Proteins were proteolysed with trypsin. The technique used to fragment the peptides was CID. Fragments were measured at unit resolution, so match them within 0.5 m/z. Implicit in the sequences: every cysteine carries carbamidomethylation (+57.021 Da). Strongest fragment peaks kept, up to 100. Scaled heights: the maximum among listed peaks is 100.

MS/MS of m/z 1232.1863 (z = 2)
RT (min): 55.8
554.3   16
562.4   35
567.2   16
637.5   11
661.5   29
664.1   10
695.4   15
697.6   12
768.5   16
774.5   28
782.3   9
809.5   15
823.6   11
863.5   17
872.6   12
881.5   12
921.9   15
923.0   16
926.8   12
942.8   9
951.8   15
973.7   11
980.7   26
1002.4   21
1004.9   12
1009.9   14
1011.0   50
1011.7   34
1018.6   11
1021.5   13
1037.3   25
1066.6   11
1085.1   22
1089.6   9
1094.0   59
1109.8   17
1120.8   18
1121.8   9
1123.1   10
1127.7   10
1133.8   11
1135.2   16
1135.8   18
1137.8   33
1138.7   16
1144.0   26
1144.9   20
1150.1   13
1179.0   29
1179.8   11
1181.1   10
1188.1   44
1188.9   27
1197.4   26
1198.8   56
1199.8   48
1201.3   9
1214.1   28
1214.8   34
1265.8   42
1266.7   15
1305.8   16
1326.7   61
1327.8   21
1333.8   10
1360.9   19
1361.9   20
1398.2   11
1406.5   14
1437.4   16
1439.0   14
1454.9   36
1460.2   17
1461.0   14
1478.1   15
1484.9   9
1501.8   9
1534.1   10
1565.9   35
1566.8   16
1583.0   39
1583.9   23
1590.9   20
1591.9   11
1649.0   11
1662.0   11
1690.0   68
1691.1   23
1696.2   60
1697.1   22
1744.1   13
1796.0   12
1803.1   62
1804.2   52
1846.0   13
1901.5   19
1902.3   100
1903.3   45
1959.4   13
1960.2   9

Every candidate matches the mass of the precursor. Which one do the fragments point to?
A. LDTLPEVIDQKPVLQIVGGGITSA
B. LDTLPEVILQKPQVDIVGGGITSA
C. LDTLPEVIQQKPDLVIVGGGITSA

C, LDTLPEVIQQKPDLVIVGGGITSA. The matched b and y ions number 17 for A, 18 for B and 26 for C.

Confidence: confident
Interpreted peaks:
562.4: y7
661.5: y8
664.1: y14^2
768.5: b7
774.5: y9
863.5: b8-H2O
881.5: b8
1011.0: y20^2
1137.8: b10
1138.7: b10+i
1188.1: b23^2
1198.8: y13
1199.8: y13+i
1265.8: b11
1266.7: b11+i
1326.7: y14
1327.8: y14+i
1454.9: y15
1565.9: y16-NH3
1566.8: y16-NH3+i
1583.0: y16
1583.9: y16+i
1590.9: b14
1591.9: b14+i
1662.0: a15
1690.0: b15
1691.1: b15+i
1696.2: y17
1697.1: y17+i
1803.1: b16
1804.2: b16+i
1902.3: b17
1903.3: b17+i